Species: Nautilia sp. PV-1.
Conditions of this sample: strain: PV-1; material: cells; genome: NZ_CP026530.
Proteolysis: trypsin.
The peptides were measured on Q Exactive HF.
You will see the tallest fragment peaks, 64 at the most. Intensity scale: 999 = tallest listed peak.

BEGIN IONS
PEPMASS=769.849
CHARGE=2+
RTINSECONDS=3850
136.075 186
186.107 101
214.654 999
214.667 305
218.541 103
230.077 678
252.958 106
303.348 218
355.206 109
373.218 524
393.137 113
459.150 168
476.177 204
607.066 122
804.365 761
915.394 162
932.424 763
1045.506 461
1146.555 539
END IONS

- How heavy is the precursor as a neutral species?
  The neutral mass is 1537.683 Da, from (m/z − 1.00728) × 2.

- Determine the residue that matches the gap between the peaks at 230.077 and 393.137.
  They sit 163.060 apart, and that matches tyrosine (Y) (residue mass 163.063).

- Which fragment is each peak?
  m/z 136.075: Y immonium
m/z 230.077: b2
m/z 355.206: y3-H2O
m/z 373.218: y3
m/z 393.137: b3
m/z 476.177: b4-H2O
m/z 804.365: y7
m/z 915.394: y8-NH3
m/z 932.424: y8
m/z 1045.506: y9
m/z 1146.555: y10

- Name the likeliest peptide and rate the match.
  * DNYTLQGNMEPTR | almost certain, 99%

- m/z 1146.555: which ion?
  m/z 1146.555 is due to y10, that is, the last 10 residues (TLQGNMEPTR), charge 1+.

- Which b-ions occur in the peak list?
  b2 and b3.

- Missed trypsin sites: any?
  It has none.

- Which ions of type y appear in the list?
  y3, y7, y8, y9 and y10.